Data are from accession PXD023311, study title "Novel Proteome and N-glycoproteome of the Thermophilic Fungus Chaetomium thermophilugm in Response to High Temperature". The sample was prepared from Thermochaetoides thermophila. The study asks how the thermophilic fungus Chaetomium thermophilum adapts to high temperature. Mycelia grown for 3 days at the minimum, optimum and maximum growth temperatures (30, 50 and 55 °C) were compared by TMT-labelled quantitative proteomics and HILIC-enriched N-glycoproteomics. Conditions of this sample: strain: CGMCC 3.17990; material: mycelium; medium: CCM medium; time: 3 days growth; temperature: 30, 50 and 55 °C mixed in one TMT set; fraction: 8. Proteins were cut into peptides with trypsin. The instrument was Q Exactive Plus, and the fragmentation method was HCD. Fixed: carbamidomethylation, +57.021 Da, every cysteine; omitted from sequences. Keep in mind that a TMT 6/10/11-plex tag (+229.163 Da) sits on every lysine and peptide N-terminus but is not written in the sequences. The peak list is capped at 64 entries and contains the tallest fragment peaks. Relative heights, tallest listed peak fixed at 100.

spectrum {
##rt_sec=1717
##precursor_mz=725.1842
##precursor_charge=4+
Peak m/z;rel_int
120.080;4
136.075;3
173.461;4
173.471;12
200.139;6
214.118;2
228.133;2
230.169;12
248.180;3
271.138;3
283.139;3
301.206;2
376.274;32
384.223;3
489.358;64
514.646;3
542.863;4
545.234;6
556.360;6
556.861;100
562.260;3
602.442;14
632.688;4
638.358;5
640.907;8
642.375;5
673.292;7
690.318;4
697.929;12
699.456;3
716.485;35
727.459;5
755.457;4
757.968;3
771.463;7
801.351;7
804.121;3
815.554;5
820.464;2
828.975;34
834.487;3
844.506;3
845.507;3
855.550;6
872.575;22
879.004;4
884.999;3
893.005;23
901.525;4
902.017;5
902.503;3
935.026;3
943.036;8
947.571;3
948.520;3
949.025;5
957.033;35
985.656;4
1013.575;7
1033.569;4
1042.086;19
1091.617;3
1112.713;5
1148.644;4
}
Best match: ALNNLKPANFDQQLGVNIIK
Confidence in the match: firm, 99%
Modified residues: only the fixed ones; Molecular formula: C123[13C]12H224N31[15N]3O35; Calculated mass: 2896.7107 Da; Error: -1.0 ppm; Matched intensity: 83%; From protein: Mitochondrial heat shock protein 60-like protein (CTHT_0006080, G0RYB3); Taxon: Chaetomium thermophilum; Measured neutral mass: 2896.708 Da; Residues whose order the peaks leave open: L2-N4, P7-A8
Annotation: 120.080 is Imm-F, 200.139 is internal-LN-CO, 214.118 is internal-VN, 228.133 is internal-LN, 230.169 is cleaved tag, 271.138 is internal-GVN, 283.139 is internal-PAN, 301.206 is b1, 376.274 is y1, 384.223 is internal-LGVN, 489.358 is y2, 545.234 is internal-PANFD, 556.861 is b6++, 602.442 is y3, 640.907 is b8++, 642.375 is b4, 673.292 is internal-PANFDQ, 697.929 is b9++, 699.456 is y4-NH3, 716.485 is y4, 727.459 is a5, 755.457 is b5, 771.463 is b10++, 815.554 is y5, 820.464 is b11-NH3++, 828.975 is b11++, 855.550 is y6-NH3, 872.575 is y6, 884.999 is y14-NH3++, 893.005 is b12++, 948.520 is b13-NH3++, 949.025 is b13-NH3++ isotope, 957.033 is b13++, 985.656 is y7, 1013.575 is b14++, 1033.569 is b15-NH3++, 1042.086 is b15++, 1091.617 is b16++, 1112.713 is b6, 1148.644 is b17++